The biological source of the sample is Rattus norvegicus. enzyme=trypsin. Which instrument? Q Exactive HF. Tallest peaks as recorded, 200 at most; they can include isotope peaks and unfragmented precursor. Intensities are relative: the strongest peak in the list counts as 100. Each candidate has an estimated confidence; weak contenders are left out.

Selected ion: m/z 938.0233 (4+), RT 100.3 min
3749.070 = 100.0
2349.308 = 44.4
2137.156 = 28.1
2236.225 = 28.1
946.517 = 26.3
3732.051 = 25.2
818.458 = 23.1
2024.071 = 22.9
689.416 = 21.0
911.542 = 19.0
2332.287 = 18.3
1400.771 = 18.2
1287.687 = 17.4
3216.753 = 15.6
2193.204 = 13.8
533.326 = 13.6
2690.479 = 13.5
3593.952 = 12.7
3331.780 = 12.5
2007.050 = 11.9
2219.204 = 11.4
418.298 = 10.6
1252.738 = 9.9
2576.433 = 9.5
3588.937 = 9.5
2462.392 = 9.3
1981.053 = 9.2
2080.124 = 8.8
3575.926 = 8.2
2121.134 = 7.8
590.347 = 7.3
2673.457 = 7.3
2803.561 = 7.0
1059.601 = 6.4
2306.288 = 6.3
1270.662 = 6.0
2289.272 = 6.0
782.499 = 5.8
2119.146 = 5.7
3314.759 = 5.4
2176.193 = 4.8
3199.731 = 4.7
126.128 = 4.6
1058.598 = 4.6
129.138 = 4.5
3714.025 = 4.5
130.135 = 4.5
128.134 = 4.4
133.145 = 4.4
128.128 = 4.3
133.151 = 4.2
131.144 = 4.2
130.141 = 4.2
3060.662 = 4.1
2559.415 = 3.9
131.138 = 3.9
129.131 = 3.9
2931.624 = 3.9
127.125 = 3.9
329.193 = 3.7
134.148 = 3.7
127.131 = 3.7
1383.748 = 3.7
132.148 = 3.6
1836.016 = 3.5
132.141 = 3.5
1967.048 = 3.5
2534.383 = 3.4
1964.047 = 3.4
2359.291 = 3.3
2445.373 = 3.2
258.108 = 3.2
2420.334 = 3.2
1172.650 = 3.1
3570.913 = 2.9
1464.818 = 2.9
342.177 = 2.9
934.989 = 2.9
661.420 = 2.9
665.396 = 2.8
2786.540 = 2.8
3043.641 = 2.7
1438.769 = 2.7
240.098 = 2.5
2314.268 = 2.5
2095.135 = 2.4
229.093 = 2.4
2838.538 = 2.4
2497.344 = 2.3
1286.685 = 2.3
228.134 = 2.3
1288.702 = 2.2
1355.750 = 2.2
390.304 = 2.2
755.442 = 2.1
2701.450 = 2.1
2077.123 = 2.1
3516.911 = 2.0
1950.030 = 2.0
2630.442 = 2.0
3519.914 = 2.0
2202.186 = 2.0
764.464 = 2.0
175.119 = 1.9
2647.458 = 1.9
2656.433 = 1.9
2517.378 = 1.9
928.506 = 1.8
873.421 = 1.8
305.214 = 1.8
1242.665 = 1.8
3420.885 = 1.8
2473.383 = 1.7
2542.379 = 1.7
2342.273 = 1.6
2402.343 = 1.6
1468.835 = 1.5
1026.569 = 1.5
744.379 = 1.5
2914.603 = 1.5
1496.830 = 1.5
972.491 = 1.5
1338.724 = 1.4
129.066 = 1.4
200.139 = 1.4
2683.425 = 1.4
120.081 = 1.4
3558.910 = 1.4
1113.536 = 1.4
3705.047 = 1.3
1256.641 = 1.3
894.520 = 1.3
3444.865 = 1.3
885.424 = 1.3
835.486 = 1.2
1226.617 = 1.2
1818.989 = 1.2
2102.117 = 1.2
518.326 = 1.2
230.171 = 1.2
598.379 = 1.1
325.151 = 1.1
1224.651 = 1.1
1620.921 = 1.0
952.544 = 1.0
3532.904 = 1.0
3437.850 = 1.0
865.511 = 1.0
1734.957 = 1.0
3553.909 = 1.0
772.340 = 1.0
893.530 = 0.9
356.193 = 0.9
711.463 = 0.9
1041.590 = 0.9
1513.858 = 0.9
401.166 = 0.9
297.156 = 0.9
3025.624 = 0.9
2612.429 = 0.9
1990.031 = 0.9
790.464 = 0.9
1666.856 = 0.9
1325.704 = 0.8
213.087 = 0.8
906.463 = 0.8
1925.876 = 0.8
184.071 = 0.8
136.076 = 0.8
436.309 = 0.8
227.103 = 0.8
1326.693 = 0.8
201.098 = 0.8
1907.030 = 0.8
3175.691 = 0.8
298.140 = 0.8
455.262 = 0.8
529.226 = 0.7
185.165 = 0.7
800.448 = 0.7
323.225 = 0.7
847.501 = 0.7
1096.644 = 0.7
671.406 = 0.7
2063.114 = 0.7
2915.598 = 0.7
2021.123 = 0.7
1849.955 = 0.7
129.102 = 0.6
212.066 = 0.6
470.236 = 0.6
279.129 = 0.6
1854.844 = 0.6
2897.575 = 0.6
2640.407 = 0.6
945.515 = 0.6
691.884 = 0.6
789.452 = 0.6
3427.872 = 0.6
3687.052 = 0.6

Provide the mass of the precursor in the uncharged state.
The neutral mass is 3748.064 Da, from (m/z − 1.00728) × 4.

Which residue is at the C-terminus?
Residue: arginine (R).

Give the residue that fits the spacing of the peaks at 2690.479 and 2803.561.
Gap 113.082: leucine or isoleucine (L/I), residue mass 113.084.

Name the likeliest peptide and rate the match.
(+304.21)-IDGVEQLNNILVIGMTNRPDLIDEALLRPGR
Assignment confidence: high
Next best: -

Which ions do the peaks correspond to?
175.119: y1
329.193: y3
598.379: y5
711.463: y6
782.499: y7
911.542: y8
1026.569: y9
1252.738: y11
1464.818: y13
1620.921: y14
1734.957: y15
1836.016: y16
1967.048: y17
2024.071: y18
2137.156: y19
2236.225: y20
2349.308: y21
2462.392: y22
2576.433: y23
2690.479: y24
2803.561: y25
2931.624: y26
3060.662: y27
3216.753: y29
3331.780: y30
418.298: b1
533.326: b2
590.347: b3
689.416: b4
818.458: b5
946.517: b6
1059.601: b7
1287.687: b9
1400.771: b10
1513.858: b11
2497.344: b20
2838.538: b23
3420.885: b28
893.530: y8-H2O
894.520: y8-NH3
1818.989: y16-NH3
1950.030: y17-NH3
2007.050: y18-NH3
2119.146: y19-H2O
2219.204: y20-NH3
2332.287: y21-NH3
2445.373: y22-NH3
2559.415: y23-NH3
2673.457: y24-NH3
2786.540: y25-NH3
2914.603: y26-NH3
3043.641: y27-NH3
3199.731: y29-NH3
3314.759: y30-NH3
671.406: b4-H2O
800.448: b5-H2O
928.506: b6-H2O
1041.590: b7-H2O
1270.662: b9-NH3
1383.748: b10-NH3
1496.830: b11-NH3
390.304: a1
661.420: a4
790.464: a5
3749.070: p
200.139: internal-LN-CO
201.098: internal-NN-CO
213.087: internal-PD
228.134: internal-LN
229.093: internal-NN
240.098: internal-EQ-H2O
258.108: internal-EQ
342.177: internal-LNN
356.193: internal-QLN
401.166: internal-DGVE
455.262: internal-LNNI
470.236: internal-QLNN
305.214: tag ion
126.128: tag reporter
127.125: tag reporter
127.131: tag reporter
128.128: tag reporter
128.134: tag reporter
129.131: tag reporter
129.138: tag reporter
130.135: tag reporter
130.141: tag reporter
131.138: tag reporter
131.144: tag reporter
132.141: tag reporter
132.148: tag reporter
133.145: tag reporter
133.151: tag reporter
134.148: tag reporter
1288.702: b9 M+1
2915.598: y26-NH3 M+1